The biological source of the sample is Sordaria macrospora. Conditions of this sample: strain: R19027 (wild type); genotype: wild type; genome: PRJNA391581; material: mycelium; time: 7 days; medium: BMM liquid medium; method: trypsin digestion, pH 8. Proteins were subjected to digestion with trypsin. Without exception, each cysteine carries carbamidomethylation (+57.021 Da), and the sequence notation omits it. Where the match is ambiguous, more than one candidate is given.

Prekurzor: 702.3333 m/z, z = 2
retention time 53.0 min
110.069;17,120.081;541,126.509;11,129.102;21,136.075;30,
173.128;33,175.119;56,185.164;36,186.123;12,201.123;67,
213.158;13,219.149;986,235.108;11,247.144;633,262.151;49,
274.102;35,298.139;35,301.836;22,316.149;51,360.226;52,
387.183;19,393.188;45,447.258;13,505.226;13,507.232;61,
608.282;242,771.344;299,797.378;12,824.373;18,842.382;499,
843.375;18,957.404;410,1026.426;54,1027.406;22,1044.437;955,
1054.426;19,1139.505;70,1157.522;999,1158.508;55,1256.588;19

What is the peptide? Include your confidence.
{"FVLSDAYTNMSR": 0.99}

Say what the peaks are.
120.081 imm. F; 136.075 imm. Y; 173.128 LS-CO internal; 175.119 y1; 185.164 VL-CO internal; 201.123 LS internal; 213.158 VL internal; 219.149 a2; 235.108 AY internal; 247.144 b2; 262.151 y2; 274.102 SDA internal; 298.139 LSD-H2O internal; 316.149 LSD internal; 360.226 b3; 387.183 LSDA internal; 393.188 y3; 447.258 b4; 507.232 y4; 608.282 y5; 771.344 y6; 824.373 y7-H2O; 842.382 y7; 957.404 y8; 1026.426 y9-H2O; 1027.406 y9-NH3; 1044.437 y9; 1139.505 y10-H2O; 1157.522 y10; 1256.588 y11

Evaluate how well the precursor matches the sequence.
Compared with the calculated m/z (702.3348), the error amounts to -2.2 ppm.

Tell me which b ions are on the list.
b2, b3 and b4.